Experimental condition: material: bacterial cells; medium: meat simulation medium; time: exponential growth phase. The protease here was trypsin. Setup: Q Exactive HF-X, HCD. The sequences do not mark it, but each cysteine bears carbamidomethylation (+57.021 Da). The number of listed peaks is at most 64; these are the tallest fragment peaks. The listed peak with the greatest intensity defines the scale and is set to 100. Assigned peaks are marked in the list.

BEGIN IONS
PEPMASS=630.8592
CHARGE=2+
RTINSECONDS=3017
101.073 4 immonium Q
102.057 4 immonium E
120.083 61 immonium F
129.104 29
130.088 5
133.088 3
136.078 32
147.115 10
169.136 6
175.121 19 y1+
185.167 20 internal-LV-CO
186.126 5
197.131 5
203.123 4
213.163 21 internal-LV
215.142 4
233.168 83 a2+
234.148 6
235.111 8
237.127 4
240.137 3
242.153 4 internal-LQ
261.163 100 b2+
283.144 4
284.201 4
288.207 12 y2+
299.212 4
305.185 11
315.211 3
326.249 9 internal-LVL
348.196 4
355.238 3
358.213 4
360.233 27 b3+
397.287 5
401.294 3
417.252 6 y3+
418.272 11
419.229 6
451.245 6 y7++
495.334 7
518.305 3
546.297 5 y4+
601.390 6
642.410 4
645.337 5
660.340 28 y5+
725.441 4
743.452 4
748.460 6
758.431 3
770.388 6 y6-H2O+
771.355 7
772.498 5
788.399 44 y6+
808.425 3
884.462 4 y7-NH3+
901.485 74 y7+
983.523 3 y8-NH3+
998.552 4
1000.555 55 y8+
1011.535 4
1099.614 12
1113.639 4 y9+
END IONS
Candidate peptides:
#1 FLVLQNEEIR (prob. 99%)
Monoisotopic mass: 1259.6874 Da
Explained intensity: 70%
Cleavages seen: 9 of 9
Species: Carnobacterium maltaromaticum
Precursor neutral mass: 1259.704 Da
Order not fixed by the main ion series: none
Further peaks fit a co-eluting peptide: KGIPVFTYSEDGKPVTNLEEAVK/4 at m/z 631.09, with 147.115: y1+ | 186.126: b2+ | 299.212: b3+ | 495.334: b5+ | 642.410: b6+ | 743.452: b7+ | 1099.614: y10+